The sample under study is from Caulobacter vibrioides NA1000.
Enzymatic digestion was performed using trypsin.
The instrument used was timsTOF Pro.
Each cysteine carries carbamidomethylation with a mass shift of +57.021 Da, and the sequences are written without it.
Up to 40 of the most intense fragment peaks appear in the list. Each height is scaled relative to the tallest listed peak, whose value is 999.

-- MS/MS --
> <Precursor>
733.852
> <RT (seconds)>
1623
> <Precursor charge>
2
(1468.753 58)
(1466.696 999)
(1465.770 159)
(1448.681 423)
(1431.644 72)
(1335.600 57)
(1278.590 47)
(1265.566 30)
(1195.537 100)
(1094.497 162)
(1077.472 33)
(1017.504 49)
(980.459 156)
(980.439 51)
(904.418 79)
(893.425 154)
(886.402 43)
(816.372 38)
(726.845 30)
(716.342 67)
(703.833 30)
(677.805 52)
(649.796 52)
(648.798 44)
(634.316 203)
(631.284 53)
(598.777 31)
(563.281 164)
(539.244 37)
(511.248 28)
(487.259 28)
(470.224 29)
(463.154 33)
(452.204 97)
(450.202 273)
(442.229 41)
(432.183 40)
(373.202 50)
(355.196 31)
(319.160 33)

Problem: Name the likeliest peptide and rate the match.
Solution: LGTTNSCVAIMDGK
Reliability: high

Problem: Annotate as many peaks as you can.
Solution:
  319.16 y3
  450.20 y4
  563.28 y5
  634.32 y6
  893.43 y8
  980.46 y9
  1094.50 y10
  1195.54 y11
  648.80 y12++
  373.20 b4
  487.26 b5
  904.42 b9
  1017.50 b10
  432.18 y4-H2O
  1077.47 y10-NH3
  539.24 y10-NH3++
  1278.59 y12-H2O
  1335.60 y13-H2O
  355.20 b4-H2O
  470.22 b5-NH3
  886.40 b9-H2O
  1466.70 precursor

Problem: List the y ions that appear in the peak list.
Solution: y3, y4, y5, y6, y8, y9, y10, y11 and y12.

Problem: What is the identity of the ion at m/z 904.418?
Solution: The ion b9 gives the peak at m/z 904.418; it corresponds to the first 9 residues (LGTTNSCVA), charge 1+.